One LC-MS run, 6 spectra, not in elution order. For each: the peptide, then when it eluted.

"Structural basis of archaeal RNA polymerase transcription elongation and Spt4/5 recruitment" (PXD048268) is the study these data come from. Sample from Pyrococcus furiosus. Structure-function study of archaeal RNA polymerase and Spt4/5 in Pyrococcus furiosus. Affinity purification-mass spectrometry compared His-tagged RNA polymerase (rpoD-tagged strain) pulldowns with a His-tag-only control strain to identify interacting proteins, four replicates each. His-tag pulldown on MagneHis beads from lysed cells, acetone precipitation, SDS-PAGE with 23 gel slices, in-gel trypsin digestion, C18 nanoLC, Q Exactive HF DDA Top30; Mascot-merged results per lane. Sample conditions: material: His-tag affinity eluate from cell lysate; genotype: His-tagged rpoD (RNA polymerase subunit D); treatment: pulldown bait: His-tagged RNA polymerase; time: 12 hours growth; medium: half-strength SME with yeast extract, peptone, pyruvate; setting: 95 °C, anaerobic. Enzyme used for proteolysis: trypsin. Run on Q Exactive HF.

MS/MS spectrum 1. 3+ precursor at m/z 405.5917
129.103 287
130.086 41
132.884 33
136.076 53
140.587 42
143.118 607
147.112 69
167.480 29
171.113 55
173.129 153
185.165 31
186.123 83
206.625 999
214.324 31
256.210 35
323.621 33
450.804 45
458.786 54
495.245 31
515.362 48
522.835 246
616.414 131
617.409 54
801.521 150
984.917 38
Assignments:
- y1 +K, 147.11
- y4 +IVR, 515.36
- y5 +T, 616.41
- y7 +GK, 801.52
- y8^2 +V, 450.80
- y10^2 +SG, 522.84
- b2 +GL, 171.11
- y1-H2O, 129.10
- y1-NH3, 130.09
- a2, 143.12
- internal-GK, 186.12
Assignment: GLSGVGKTIVRK
Conf.: almost certain, 99%
RT (min): 17.9

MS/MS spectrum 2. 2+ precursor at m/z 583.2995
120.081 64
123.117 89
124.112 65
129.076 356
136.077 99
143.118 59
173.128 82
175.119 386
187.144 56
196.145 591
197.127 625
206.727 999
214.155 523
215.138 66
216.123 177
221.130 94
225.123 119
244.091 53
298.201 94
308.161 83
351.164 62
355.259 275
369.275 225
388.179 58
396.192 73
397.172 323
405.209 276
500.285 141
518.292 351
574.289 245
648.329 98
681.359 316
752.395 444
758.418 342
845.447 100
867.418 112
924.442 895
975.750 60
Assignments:
- y1 +R, 175.12
- y3 +TE, 405.21
- y4 +L, 518.29
- y5 +Y, 681.36
- y6 +A, 752.40
- y7 +D, 867.42
- y8 +G, 924.44
- y3-NH3, 388.18
- y4-H2O, 500.29
- b2-NH3, 225.12
- b4-H2O, 396.19
- b4-NH3, 397.17
- a2, 214.16
- prec-H2O^2, 574.29
- internal-LT-CO, 187.14
- internal-LT-H2O, 197.13
- internal-LT, 215.14
- internal-GDA, 244.09
- Imm-Y, 136.08
Assignment: QIGDAYLTER
Conf.: almost certain, 99%
RT (min): 26.1

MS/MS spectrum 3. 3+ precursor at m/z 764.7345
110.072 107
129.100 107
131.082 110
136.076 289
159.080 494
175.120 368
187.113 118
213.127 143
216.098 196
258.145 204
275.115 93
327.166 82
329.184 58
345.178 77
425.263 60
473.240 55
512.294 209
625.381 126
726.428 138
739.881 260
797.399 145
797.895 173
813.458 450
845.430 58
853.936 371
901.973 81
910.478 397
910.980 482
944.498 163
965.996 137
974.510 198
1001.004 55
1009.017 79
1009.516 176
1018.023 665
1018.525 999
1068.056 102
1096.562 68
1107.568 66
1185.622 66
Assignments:
- y1 +R, 175.12
- y3 +HL, 425.26
- y4 +S, 512.29
- y5 +L, 625.38
- y6 +T, 726.43
- y7 +S, 813.46
- y8 +M, 944.50
- y9 +Y, 1107.57
- y12^2 +RTN, 739.88
- y13^2 +D, 797.40
- y14^2 +L, 853.94
- y15^2 +L, 910.48
- y16^2 +Q, 974.51
- y17^2 +S, 1018.02
- b3 +TGV, 258.15
- b4 +S, 345.18
- b5 +Q, 473.24
- b11, 1185.62
- y14-NH3^2, 845.43
- y15-NH3^2, 901.97
- y16-NH3^2, 966.00
- y17-H2O^2, 1009.02
- y17-NH3^2, 1009.52
- b4-H2O, 327.17
- a2, 131.08
- internal-SQ, 216.10
- internal-SQL, 329.18
- Imm-H, 110.07
- Imm-Y, 136.08
- y13^2 isotope, 797.90
- y15^2 isotope, 910.98
- y17^2 isotope, 1018.53
Assignment: TGVSQLLDRTNYMSTLSHLR
Conf.: almost certain, 99%
RT (min): 40.4

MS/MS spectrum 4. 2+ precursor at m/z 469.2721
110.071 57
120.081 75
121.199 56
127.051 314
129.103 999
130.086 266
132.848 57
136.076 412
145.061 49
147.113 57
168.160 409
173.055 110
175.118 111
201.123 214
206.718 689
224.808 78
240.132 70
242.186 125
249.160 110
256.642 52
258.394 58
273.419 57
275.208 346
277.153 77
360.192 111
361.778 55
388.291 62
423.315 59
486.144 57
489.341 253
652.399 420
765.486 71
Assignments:
- y1 +K, 147.11
- y2 +K, 275.21
- y3 +L, 388.29
- y4 +T, 489.34
- y5 +Y, 652.40
- y6 +L, 765.49
- b2 +GD, 173.06
- y1-H2O, 129.10
- y1-NH3, 130.09
- a2, 145.06
- Imm-Y, 136.08
Assignment: GDLYTLKK
Conf.: almost certain, 99%
RT (min): 19.7

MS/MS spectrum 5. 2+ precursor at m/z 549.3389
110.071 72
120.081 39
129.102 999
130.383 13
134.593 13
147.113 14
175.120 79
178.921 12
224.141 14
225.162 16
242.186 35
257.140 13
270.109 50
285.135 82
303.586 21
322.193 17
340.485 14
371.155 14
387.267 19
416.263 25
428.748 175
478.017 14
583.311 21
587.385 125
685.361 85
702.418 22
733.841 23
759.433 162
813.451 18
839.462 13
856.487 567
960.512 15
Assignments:
- y1 +R, 175.12
- y3 +LV, 387.27
- y5 +TV, 587.39
- y6 +D, 702.42
- y7 +G, 759.43
- y8 +P, 856.49
- y8^2, 428.75
- b2 +LK, 242.19
- y8-NH3, 839.46
- b2-NH3, 225.16
- internal-PGD, 270.11
- internal-PGDT, 371.16
- internal-PGDTVL, 583.31
Assignment: LKPGDTVLVR
Conf.: almost certain, 99%
RT (min): 23.4

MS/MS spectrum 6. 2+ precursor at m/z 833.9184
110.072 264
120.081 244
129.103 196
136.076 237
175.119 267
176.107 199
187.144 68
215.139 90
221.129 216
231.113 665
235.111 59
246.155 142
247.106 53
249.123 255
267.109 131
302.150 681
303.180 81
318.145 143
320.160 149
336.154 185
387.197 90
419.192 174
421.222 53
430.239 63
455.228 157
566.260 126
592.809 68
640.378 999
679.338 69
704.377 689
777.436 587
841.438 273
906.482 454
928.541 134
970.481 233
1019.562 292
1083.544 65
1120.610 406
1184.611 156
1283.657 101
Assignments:
- y1 +R, 175.12
- y2 +A, 246.16
- y6, 704.38
- y7 +H, 841.44
- y7^2, 421.22
- y8 +E, 970.48
- y10 +TI, 1184.61
- y10^2, 592.81
- b2 +FT, 249.12
- b3 +A, 320.16
- y4-CH4SO, 430.24
- y6-CH4SO, 640.38
- y7-CH4SO, 777.44
- y8-CH4SO, 906.48
- y9-CH4SO, 1019.56
- y10-CH4SO, 1120.61
- b2-H2O, 231.11
- b3-H2O, 302.15
- b5-H2O, 566.26
- b6-H2O, 679.34
- a2, 221.13
- internal-TI-CO, 187.14
- internal-TI, 215.14
- internal-EH, 267.11
- internal-TAY-H2O, 318.15
- internal-TAY, 336.15
- Imm-H, 110.07
- Imm-F, 120.08
- Imm-Y, 136.08
Assignment: FTAYTIEHPITM(+15.99)AR
Conf.: almost certain, 99%
RT (min): 29.1